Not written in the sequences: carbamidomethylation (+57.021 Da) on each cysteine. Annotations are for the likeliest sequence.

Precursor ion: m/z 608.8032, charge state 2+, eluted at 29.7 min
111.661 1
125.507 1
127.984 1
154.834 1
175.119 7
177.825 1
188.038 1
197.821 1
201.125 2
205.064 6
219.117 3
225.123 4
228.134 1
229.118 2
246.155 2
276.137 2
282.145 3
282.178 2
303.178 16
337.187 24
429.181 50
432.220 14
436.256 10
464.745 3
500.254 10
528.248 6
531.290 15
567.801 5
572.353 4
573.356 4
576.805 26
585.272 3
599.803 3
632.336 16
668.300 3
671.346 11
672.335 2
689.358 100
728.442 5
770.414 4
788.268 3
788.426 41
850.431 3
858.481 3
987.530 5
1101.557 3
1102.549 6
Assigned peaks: y1 +R (175.119), y2 +Q (303.178), y3 +E (432.220), y4 +V (531.290), y5 +T (632.336), y6 +G (689.358), y7 +V (788.426), b2 +[Gln->pyro-Glu]-QL (225.123), b3 +G (282.145), b4 +M[Oxidation] (429.181), b5 +V (528.248), b6 +G (585.272), y6-H2O (671.346), y6-NH3 (672.335), y7-H2O (770.414), b9-CH4SO (850.431), a5 (500.254), parent-CH4SO^2+ (576.805), parent-H2O^2+ (599.803), int(TV) (201.125), int(GM[Oxidation]) (205.064), int(VE) (229.118)
Sequence: [Gln->pyro-Glu]-QLGM[Oxidation]VGTVEQR [firm]
Mods: cyclisation to pyroglutamate on the N-terminus and oxidation on M4
Chemical formula: C50H85N15O18S
Error: +0.1 ppm
Share of listed intensity explained: 78%
Bonds covered: 9 of 10
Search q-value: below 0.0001
Protein: Transcriptional regulator YqjI (yqjI, A0A0D8FT50)
Position in protein: 155-165
Protein's organism: Ferrimicrobium acidiphilum
Neutral mass: 1215.592 Da
Order not fixed by the main ion series: Q1-L2

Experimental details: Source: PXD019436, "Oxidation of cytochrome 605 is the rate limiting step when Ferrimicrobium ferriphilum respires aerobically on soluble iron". The analysed material came from Ferrimicrobium acidiphilum DSM 19497. Enzymatic digestion was performed using trypsin. Instrument used: Orbitrap Fusion. Fragmentation used: HCD.